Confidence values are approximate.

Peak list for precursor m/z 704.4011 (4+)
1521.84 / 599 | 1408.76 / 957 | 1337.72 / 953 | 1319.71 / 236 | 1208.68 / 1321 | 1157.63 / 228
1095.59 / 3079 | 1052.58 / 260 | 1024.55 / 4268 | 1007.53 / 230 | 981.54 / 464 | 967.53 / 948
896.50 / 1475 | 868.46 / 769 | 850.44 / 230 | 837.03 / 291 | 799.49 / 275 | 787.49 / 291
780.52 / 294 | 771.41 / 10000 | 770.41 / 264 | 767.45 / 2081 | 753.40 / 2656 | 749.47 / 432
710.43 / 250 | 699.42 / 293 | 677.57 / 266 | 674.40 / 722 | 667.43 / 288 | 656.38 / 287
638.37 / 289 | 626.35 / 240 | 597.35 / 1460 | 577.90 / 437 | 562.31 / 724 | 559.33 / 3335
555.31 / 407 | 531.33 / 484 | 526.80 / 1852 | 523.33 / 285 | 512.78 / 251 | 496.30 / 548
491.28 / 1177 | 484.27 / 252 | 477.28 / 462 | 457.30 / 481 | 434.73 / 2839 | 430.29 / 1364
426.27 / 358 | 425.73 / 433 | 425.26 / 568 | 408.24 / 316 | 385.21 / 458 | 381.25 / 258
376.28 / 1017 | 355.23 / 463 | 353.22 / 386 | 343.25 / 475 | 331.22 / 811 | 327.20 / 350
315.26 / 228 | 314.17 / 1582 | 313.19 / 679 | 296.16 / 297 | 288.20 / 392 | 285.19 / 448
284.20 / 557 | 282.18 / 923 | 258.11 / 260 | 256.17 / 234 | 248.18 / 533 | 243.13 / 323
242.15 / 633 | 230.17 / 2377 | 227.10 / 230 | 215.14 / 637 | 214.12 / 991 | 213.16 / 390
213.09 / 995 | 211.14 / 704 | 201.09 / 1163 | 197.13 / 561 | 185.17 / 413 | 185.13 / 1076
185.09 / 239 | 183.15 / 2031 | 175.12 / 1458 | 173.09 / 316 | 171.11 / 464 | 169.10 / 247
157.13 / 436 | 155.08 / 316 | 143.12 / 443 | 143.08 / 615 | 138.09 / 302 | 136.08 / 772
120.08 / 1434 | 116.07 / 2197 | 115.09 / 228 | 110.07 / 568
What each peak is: y1 +R 175.12, y2 +L 288.20, y3 +H 425.26, y4 +A 496.30, y5 +T 597.35, y6 +I 710.43, y7 +G 767.45, y8 +E 896.50, y9 +A 967.53, y9++ 484.27, y10 +G 1024.55, y10++ 512.78, y11 +A 1095.59, y12 +L 1208.68, y13 +E 1337.72, y14 +A 1408.76, y15 +L 1521.84, b1 +[+229.1629]-T 331.22, b2 +V 430.29, b3 +E 559.33, b4 +P 656.38, b5 +D 771.41, b6 +P 868.46, b7 +I 981.54, b8 +A 1052.58, y3-NH3 408.24, y10-NH3 1007.53, y13-H2O 1319.71, b4-H2O 638.37, b5-H2O 753.40, b6-H2O 850.44, a3 531.33, int(AA-CO) 115.09, int(AA) 143.08, int(AV-CO) 143.12, int(TA-H2O) 155.08, int(IA-CO) 157.13, int(AV) 171.11, int(TA) 173.09, int(PI-CO) 183.15, int(PD-CO) 185.09, int(IA) 185.13, int(VL-CO) 185.17, int(IT-H2O) 197.13, int(AE) 201.09, int(PI) 211.14, int(PD) 213.09, int(VL) 213.16, int(AAA) 214.12, int(IT) 215.14, int(EP) 227.10, int(AAV) 242.15, int(EL) 243.13, int(IAA) 256.17, int(GAE) 258.11, int(PIA) 282.18, int(AVL) 284.20, int(LAE-H2O) 296.16, int(AAAV) 313.19, int(LAE) 314.17, int(IAAA) 327.20, int(PIAA) 353.22, int(AAVL) 355.23, int(AELA) 385.21, int(PIAAAV) 523.33, imm. H 110.07, tag ion 230.17
Leading candidate: [+229.1629]-TVEPDPIAAAVLAELAGAEGITAHLR (0.90)
Modifications: a TMT 6/10/11-plex tag on the N-terminus
Formula: C122[13C]4H209N32[15N]O39
Organism: Synechococcus elongatus
Residues the ladder does not order: A9-V11

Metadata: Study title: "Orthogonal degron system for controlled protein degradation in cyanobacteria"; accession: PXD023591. The biological source of the sample is Synechococcus elongatus PCC 7942 = FACHB-805. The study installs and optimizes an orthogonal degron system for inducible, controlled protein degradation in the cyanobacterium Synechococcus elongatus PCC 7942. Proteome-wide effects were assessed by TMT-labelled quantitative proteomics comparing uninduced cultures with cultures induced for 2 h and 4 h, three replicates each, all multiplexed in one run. The sample: strain: PCC 7942; method: TMT labelling, nanoLC-MS/MS Q Exactive HF-X, HCD DDA; mixed conditions: uninduced, 2 h induced, 4 h induced degron system (3 replicates each). The peptides result from digestion with trypsin.